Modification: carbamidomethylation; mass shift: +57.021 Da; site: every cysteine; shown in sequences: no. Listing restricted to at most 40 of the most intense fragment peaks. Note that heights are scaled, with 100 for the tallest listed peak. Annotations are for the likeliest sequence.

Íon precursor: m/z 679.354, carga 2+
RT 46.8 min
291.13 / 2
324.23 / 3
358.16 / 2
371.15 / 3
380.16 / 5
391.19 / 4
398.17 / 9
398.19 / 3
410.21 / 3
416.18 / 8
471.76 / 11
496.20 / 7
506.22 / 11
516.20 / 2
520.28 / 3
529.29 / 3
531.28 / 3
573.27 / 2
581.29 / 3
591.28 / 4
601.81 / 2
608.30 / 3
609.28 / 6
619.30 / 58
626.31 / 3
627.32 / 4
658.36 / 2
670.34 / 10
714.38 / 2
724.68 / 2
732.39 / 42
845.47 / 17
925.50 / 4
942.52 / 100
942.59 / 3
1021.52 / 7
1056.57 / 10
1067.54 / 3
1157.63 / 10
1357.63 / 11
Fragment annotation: 391.19 y3 +ESR, 506.22 y4 +D, 619.30 y5 +L, 732.39 y6 +I, 845.47 y7 +L, 942.52 y8 +P, 471.76 y8^2, 1056.57 y9 +N, 1157.63 y10 +T, 416.18 b4, 626.31 b6 +PL, 714.38 y6-H2O, 925.50 y8-NH3, 520.28 y9-NH3^2, 398.17 b4-H2O, 496.20 b5-NH3, 608.30 b6-H2O, 609.28 b6-NH3, 670.34 p-H2O^2, 324.23 internal-PLI, 358.16 internal-LDE
Suggested sequence: EATNPLILDESR
Match probability: 99%
PTMs: none | Theoretical neutral mass: 1356.6885 Da | Intensity explained: 83% | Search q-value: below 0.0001 | Stretches of unproven order: E1-A2, E10-R12

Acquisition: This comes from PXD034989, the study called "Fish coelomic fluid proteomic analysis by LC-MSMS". The proteins had been digested by trypsin. Spectra from timsTOF Pro.